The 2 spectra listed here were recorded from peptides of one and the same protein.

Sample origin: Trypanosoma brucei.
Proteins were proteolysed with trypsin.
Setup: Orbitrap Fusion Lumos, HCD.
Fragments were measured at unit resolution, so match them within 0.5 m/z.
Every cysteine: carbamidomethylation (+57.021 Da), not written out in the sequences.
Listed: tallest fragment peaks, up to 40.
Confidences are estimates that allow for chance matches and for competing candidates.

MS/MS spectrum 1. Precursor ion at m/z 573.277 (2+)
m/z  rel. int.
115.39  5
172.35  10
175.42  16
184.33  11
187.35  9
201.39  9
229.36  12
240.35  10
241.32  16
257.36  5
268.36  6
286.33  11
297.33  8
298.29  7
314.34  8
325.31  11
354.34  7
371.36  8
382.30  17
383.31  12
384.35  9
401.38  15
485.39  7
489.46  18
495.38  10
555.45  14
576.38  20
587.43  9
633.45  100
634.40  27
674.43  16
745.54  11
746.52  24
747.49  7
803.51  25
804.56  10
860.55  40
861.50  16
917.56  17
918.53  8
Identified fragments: 175.42 is y1 +R; 587.43 is y5; 674.43 is y6 +S; 860.55 is y8 +DA; 187.35 is b2 +EG; 286.33 is b3 +V; 268.36 is b3-18; 401.38 is y3 or b4; 745.54 is y7 or b8; 861.50 is y8 isotope
Top hit: EGVDASSVPER [0.99]

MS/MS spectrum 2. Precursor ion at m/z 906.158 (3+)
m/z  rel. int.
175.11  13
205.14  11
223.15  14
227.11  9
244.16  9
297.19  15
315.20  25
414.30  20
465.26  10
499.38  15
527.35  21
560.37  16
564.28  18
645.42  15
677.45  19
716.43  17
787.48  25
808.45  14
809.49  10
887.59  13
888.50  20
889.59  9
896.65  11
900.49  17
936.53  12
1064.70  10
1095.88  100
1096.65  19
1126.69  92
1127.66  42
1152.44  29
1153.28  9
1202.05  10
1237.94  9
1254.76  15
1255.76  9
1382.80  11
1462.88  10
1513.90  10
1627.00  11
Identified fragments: 175.11 is y1 +R; 645.42 is y7; 716.43 is y8 +A; 787.48 is y9 +A; 1126.69 is y12 +PEL; 1254.76 is y13 +K; 1382.80 is y14 +Q; 1513.90 is y15 +M; 1627.00 is y16 +L; 1095.88 is y21^2; 1152.44 is y22^2 +I; 1202.05 is y23^2 +V; 244.16 is b2 +DK; 315.20 is b3 +A; 414.30 is b4 +V; 527.35 is b5 +I; 1462.88 is b13; 227.11 is b2-17; 297.19 is b3-18; 499.38 is a5 or y15-18^3; 1127.66 is y12 isotope; 1255.76 is y13 isotope
Top hit: DKAVIPTHEVLMQKPELAAGSTPGAR [0.99]

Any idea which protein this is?
Uncharacterized protein (Tb09.211.3000, Q38DK6).

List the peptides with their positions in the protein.
EGVDASSVPER (363-373), DKAVIPTHEVLMQKPELAAGSTPGAR (385-410).

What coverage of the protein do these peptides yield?
The covered part amounts to 37 of 440 residues (8%).